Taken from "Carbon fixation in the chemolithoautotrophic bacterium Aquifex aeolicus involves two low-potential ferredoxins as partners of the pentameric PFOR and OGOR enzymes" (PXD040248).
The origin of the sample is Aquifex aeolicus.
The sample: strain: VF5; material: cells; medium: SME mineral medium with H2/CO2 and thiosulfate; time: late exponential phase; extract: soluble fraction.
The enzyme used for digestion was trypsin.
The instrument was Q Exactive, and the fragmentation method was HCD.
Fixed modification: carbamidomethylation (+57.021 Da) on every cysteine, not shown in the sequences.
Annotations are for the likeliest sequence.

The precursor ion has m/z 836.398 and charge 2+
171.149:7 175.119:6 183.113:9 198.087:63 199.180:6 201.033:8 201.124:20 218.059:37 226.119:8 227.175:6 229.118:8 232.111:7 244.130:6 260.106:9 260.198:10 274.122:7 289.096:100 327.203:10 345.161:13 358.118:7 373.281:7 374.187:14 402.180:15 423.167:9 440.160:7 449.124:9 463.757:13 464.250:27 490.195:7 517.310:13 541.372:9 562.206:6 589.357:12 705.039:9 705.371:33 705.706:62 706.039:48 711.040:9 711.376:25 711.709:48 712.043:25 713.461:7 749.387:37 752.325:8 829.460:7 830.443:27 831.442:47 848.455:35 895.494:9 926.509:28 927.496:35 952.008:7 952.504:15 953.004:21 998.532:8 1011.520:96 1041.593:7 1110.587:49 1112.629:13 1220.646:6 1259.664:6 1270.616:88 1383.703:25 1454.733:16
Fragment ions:
  260.198 y2
  373.281 y3
  589.357 y5
  749.387 y6
  848.455 y7
  1011.520 y8
  1110.587 y9
  1270.616 y10
  1383.703 y11
  1454.733 y12
  218.059 b2
  289.096 b3
  402.180 b4
  562.206 b5
  830.443 y7-18
  374.187 a4
  199.180 internal LL-28
  227.175 internal LL
  232.111 internal CV-28
  260.106 internal CV
  274.122 internal LC
  345.161 internal CAL
  423.167 internal CVY
  490.195 internal CSEL
Putative IDs: {"GCALCVYVCSELLK": 0.99}
PTMs: only the fixed ones; Intensity explained: 47%; Bonds covered: 10 of 13; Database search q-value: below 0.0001; Source protein: Ferredoxin oxidoreductase 1 subunit ForD (forD1, O67251); Protein positions: 48-61; Species: Aquifex aeolicus; Observed mass: 1670.781 Da